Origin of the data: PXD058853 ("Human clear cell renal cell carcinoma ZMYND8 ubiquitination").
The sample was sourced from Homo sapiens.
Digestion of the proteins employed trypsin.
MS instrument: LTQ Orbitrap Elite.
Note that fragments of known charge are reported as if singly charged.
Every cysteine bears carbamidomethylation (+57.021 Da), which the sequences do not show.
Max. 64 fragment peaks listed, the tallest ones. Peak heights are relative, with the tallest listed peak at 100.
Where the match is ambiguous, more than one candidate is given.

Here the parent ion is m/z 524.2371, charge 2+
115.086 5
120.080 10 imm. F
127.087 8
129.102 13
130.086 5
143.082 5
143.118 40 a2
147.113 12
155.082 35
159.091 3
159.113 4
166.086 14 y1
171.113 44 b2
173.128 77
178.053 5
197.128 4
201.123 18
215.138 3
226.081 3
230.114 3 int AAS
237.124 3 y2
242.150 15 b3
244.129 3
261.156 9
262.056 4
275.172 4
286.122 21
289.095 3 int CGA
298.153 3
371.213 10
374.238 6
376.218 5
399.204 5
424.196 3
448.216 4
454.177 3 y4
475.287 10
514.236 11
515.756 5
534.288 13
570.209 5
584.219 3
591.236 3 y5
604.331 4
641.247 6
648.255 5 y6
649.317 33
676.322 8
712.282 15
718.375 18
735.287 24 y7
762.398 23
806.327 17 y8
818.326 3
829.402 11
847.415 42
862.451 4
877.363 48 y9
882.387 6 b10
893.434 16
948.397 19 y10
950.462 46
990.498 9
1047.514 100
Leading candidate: VAAASGHCGAF
Match probability: 0.99
Elemental formula: C44H66N14O14S | Calculated mass: 1046.4604 Da | Matched intensity: 28% | Backbone bonds with an ion: 9 of 10 | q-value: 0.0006 | Observed mass: 1046.460 Da